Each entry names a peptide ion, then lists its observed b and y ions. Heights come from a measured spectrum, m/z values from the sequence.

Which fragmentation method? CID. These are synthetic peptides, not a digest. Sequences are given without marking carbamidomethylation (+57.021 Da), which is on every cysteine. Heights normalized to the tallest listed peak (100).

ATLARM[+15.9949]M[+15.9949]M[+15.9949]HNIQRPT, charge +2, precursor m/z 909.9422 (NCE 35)
801.887 | 100 (b13++)
865.464 | 38 (y7)
823.900 | 32 (y13++)
723.836 | 14 (b12++)
807.385 | 13 (b7)
728.405 | 13 (y6)
614.362 | 12 (y5)
660.350 | 11 (b6)
513.314 | 10 (b5)
850.413 | 10 (b14++)
501.278 | 9 (y4)
874.424 | 9 (y14++)
1318.606 | 8 (b11)
1091.479 | 6 (b9)
1306.570 | 5 (y10)
373.219 | 5 (y3)
954.421 | 4 (b8)
1446.665 | 3 (b12)
1012.499 | 3 (y8)
357.213 | 3 (b4)
1205.522 | 2 (b10)
546.243 | 2 (b9++)
767.358 | 2 (y12++)
603.265 | 1 (b10++)
1159.535 | 1 (y9)
1462.671 | 1 (y11)

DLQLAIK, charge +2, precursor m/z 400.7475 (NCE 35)
572.377 | 100 (y5)
229.118 | 37 (b2)
444.318 | 28 (y4)
654.382 | 23 (b6)
541.298 | 13 (b5)
147.113 | 12 (y1)
260.197 | 11 (y2)
331.234 | 10 (y3)
357.177 | 9 (b3)
470.261 | 5 (b4)
343.234 | 3 (y6++)
286.692 | 2 (y5++)

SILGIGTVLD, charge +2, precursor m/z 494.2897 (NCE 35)
484.313 | 100 (b5)
504.266 | 61 (y5)
371.229 | 16 (b4)
854.535 | 8 (b9)
201.123 | 7 (b2)
741.451 | 7 (b8)
314.207 | 5 (b3)
674.372 | 5 (y7)
617.350 | 4 (y6)
247.129 | 3 (y2)
346.197 | 2 (y3)
642.382 | 1 (b7)

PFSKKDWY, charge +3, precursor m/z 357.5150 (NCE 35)
487.243 | 100 (y7++)
445.232 | 51 (b7++)
182.081 | 36 (y1)
413.708 | 30 (y6++)
245.128 | 14 (b2)
368.160 | 10 (y2)
294.679 | 8 (b5++)
352.192 | 6 (b6++)
460.255 | 5 (b4)
588.350 | 4 (b5)
332.160 | 3 (b3)
703.377 | 3 (b6)
611.282 | 2 (y4)
230.631 | 2 (b4++)
370.192 | 2 (y5++)
739.377 | 1 (y5)
483.187 | 1 (y3)
306.145 | 1 (y4++)
826.409 | 1 (y6)

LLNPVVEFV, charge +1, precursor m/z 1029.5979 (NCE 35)
912.519 | 100 (b8)
689.387 | 57 (y6)
765.451 | 46 (b7)
636.408 | 37 (b6)
803.430 | 16 (y7)
537.340 | 10 (b5)
341.218 | 2 (b3)
493.266 | 2 (y4)
438.271 | 1 (b4)
394.197 | 1 (y3)
916.514 | 1 (y8)
592.334 | 1 (y5)

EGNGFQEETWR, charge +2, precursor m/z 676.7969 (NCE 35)
848.390 | 100 (y6)
720.331 | 86 (y5)
462.246 | 72 (y3)
591.289 | 66 (y4)
361.198 | 48 (y2)
1052.480 | 17 (y8)
583.765 | 15 (y9++)
995.458 | 15 (y7)
633.263 | 8 (b6)
1178.475 | 6 (b10)
505.204 | 6 (b5)
992.396 | 5 (b9)
891.348 | 5 (b8)
612.276 | 4 (y10++)
762.305 | 4 (b7)
301.114 | 3 (b3)
526.743 | 2 (y8++)
358.136 | 1 (b4)
1166.522 | 1 (y9)

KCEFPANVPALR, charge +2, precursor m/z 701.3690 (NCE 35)
837.494 | 100 (y8)
456.293 | 32 (y4)
984.562 | 26 (y9)
1273.636 | 26 (y11)
1113.605 | 22 (y10)
669.404 | 18 (y6)
637.322 | 15 (y11++)
565.244 | 14 (b4)
946.445 | 12 (b8)
1114.535 | 11 (b10)
555.361 | 8 (y5)
492.785 | 5 (y9++)
740.441 | 5 (y7)
1227.619 | 5 (b11)
289.133 | 4 (b2)
419.251 | 4 (y8++)
418.175 | 3 (b3)
662.297 | 2 (b5)
847.377 | 2 (b7)
359.240 | 2 (y3)
288.203 | 1 (y2)
614.313 | 1 (b11++)
733.334 | 1 (b6)
522.253 | 1 (b9++)
1043.498 | 1 (b9)
424.192 | 1 (b7++)
557.306 | 1 (y10++)
335.206 | 1 (y6++)
367.171 | 1 (b6++)

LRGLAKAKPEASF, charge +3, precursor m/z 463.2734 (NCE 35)
611.867 | 100 (b12++)
568.351 | 38 (b11++)
166.086 | 17 (y1)
511.335 | 15 (b5)
253.118 | 11 (y2)
419.785 | 10 (b8++)
749.383 | 9 (y7)
532.832 | 8 (b10++)
550.251 | 6 (y5)
639.430 | 5 (b6)
355.737 | 4 (b7++)
440.298 | 3 (b4)
559.814 | 3 (y11++)
678.346 | 3 (y6)
439.243 | 3 (y8++)
320.219 | 2 (b6++)
710.467 | 2 (b7)
838.562 | 1 (b8)
270.192 | 1 (b2)
375.195 | 1 (y7++)
468.311 | 1 (b9++)
324.155 | 1 (y3)
453.198 | 1 (y4)
877.478 | 1 (y8)
327.214 | 1 (b3)
531.303 | 1 (y10++)
637.864 | 1 (y12++)
935.615 | 1 (b9)
1064.657 | 1 (b10)
1135.695 | 1 (b11)

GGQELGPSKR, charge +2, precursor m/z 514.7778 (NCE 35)
486.267 | 100 (y9++)
457.756 | 99 (y8++)
854.437 | 80 (b9)
487.299 | 66 (y4)
175.119 | 60 (y1)
393.727 | 49 (y7++)
786.447 | 45 (y7)
485.235 | 33 (b5)
303.214 | 24 (y2)
639.310 | 23 (b7)
427.722 | 16 (b9++)
726.342 | 15 (b8)
372.151 | 15 (b4)
657.404 | 15 (y6)
544.320 | 14 (y5)
243.109 | 9 (b3)
390.246 | 8 (y3)
329.206 | 6 (y6++)
542.257 | 4 (b6)
914.505 | 2 (y8)

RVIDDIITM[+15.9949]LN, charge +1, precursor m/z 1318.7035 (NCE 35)
599.315 | 100 (b5)
484.288 | 97 (b4)
1186.650 | 77 (b10)
825.483 | 14 (b7)
1073.566 | 13 (b9)
712.399 | 8 (b6)
926.531 | 7 (b8)
1162.602 | 2 (y10)
835.423 | 1 (y7)
393.180 | 1 (y3)
950.450 | 1 (y8)
607.312 | 1 (y5)

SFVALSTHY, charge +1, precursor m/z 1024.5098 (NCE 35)
843.436 | 100 (b8)
507.220 | 37 (y4)
691.341 | 36 (y6)
620.304 | 25 (y5)
319.140 | 20 (y2)
420.188 | 18 (y3)
790.409 | 18 (y7)
518.297 | 17 (b5)
405.213 | 10 (b4)
605.329 | 6 (b6)
706.377 | 4 (b7)
334.176 | 2 (b3)
937.478 | 2 (y8)

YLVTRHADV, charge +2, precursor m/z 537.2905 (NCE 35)
478.751 | 100 (b8++)
421.238 | 58 (b7++)
399.217 | 43 (y7++)
797.426 | 38 (y7)
277.155 | 30 (b2)
698.358 | 29 (y6)
385.719 | 12 (b6++)
770.431 | 10 (b6)
633.372 | 8 (b5)
441.209 | 7 (y4)
597.310 | 5 (y5)
349.683 | 5 (y6++)
376.223 | 4 (b3)
841.468 | 4 (b7)
233.113 | 3 (y2)
304.150 | 2 (y3)
910.510 | 1 (y8)
477.271 | 1 (b4)
221.108 | 1 (y4++)
317.190 | 1 (b5++)
956.495 | 1 (b8)
299.159 | 1 (y5++)

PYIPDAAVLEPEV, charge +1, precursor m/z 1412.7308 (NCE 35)
1069.556 | 100 (b10)
827.430 | 22 (b8)
827.451 | 22 (y8)
940.514 | 19 (b9)
1039.531 | 12 (y10)
728.361 | 8 (b7)
1295.652 | 7 (b12)
586.287 | 4 (b5)
586.308 | 4 (y5)
657.324 | 4 (b6)
1152.615 | 2 (y11)
1166.609 | 2 (b11)
473.224 | 2 (y4)
685.377 | 1 (y6)
471.260 | 1 (b4)
756.414 | 1 (y7)
942.478 | 1 (y9)
1315.678 | 1 (y12)